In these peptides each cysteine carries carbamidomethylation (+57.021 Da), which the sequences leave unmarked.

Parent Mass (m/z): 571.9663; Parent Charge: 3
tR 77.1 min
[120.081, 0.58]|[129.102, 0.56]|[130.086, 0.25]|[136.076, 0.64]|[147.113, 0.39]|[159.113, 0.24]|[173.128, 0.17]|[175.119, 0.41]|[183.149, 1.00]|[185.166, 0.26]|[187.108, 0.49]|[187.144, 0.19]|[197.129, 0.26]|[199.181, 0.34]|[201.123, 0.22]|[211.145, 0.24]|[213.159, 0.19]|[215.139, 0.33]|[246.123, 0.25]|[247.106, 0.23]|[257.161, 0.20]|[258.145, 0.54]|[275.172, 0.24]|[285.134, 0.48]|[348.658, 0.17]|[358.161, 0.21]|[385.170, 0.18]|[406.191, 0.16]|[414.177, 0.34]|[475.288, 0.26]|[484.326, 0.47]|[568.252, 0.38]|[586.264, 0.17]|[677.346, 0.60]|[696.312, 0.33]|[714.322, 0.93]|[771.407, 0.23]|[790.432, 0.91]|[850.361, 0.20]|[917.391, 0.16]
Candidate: FHEATQPIISDSLQK
Confidence: 99%
Could also be: none in contention
Modifications: none | Elemental formula: C76H120N20O25 | Theoretical neutral mass: 1712.8733 Da | Matched intensity: 63% | Cleavages seen: 10 of 14 | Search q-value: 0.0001 | Taxon: Caenorhabditis elegans | Measured neutral mass: 1712.877 Da
Fragment ions: 120.081 immonium F; 129.102 y1-H2O; 130.086 y1-NH3; 147.113 y1; 173.128 int IS-CO; 183.149 int PI-CO; 201.123 int IS; 211.145 int PI; 257.161 y2-H2O; 258.145 y2-NH3; 275.172 y2; 285.134 b2; 348.658 b6-H2O²⁺; 406.191 b7²⁺; 414.177 b3; 475.288 y4; 568.252 b5-H2O; 586.264 b5; 677.346 y6; 696.312 b6-H2O; 714.322 b6; 790.432 y7

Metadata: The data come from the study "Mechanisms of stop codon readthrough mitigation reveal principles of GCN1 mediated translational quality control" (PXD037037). Species in the dataset: Caenorhabditis elegans and Homo sapiens. Proteins were digested with trypsin. Instrument used: Q Exactive HF. Fragmentation used: HCD.